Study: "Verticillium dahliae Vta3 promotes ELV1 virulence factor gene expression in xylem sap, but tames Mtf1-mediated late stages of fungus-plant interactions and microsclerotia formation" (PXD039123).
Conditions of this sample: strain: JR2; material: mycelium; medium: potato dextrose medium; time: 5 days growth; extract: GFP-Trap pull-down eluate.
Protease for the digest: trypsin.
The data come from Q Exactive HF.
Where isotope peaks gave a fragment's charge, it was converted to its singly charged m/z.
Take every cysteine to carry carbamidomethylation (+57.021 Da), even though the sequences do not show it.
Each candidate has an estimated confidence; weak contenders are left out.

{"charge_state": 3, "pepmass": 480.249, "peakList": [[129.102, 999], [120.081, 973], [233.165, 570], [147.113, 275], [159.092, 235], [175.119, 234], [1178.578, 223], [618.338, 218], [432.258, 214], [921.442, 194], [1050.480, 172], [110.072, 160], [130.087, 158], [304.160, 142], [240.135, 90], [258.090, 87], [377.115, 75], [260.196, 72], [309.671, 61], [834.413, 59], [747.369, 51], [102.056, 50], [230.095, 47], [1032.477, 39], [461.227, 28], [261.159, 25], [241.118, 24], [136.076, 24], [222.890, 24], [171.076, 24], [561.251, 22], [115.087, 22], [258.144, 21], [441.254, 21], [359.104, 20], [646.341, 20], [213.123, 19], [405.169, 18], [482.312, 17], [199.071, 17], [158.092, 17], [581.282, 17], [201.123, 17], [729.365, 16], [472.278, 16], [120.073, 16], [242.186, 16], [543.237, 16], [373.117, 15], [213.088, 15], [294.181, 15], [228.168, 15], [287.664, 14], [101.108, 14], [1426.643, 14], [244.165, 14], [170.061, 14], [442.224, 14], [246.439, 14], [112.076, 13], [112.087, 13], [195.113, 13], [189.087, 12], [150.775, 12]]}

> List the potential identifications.
FIKESSEWKER [high]

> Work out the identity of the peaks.
175.119 [y1+], 304.160 [y2+], 432.258 [y3+], 618.338 [y4+], 309.671 [y4++], 747.369 [y5+], 834.413 [y6+], 921.442 [y7+], 461.227 [y7++], 1050.480 [y8+], 1178.578 [y9+], 646.341 [y10++], 261.159 [b2+], 158.092 [y1-NH3+], 729.365 [y5-H2O+], 1032.477 [y8-H2O+], 581.282 [y9-NH3++], 233.165 [a2+], 240.135 [internal-KE-H2O], 242.186 [internal-IK], 258.144 [internal-KE], 101.108 [imm K], 102.056 [imm E], 112.087 [imm R-NH3], 120.081 [imm F], 159.092 [imm W]

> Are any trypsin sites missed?
Uncut after K3 and K9; total 2.

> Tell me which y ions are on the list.
y1, y2, y3, y4, y5, y6, y7, y8, y9 and y10.

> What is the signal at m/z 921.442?
You are looking at y7+ at m/z 921.442, which corresponds to the last 7 residues (SSEWKER), charge 1+.